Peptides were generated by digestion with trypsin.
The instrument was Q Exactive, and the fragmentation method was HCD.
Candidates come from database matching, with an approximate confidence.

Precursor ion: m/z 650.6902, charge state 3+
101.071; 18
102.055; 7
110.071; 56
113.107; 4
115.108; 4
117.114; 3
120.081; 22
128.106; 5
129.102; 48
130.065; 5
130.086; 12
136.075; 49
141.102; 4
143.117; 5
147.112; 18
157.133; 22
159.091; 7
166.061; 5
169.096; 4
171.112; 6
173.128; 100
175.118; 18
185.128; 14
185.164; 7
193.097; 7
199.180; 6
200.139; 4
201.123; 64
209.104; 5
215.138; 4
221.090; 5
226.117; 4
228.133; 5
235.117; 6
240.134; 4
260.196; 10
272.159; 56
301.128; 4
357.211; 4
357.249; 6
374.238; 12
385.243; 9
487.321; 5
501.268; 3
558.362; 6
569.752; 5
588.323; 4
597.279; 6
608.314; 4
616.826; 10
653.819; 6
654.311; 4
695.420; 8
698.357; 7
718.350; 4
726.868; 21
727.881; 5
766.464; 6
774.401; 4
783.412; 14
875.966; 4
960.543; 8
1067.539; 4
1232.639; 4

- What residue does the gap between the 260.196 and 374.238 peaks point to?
  They sit 114.042 apart, and that matches asparagine (N) (residue mass 114.043).

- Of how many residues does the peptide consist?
  Residues: 19.

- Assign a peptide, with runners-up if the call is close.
  1. TIAVLGYGSQGHAHALNLK (prob. 0.99)

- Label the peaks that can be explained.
  101.071 (imm(Q)), 110.071 (imm(H)), 129.102 (y1-18), 130.086 (y1-17), 136.075 (imm(Y)), 147.112 (y1), 215.138 (b2), 260.196 (y2), 357.211 (y3-17), 357.249 (a4), 374.238 (y3), 385.243 (b4), 487.321 (y4), 558.362 (y5), 588.323 (y11^2+), 608.314 (y12-17^2+), 616.826 (y12^2+), 695.420 (y6), 698.357 (y13^2+), 718.350 (y14-17^2+), 726.868 (y14^2+), 774.401 (y15-18^2+), 783.412 (y15^2+), 960.543 (y9), 1232.639 (y12)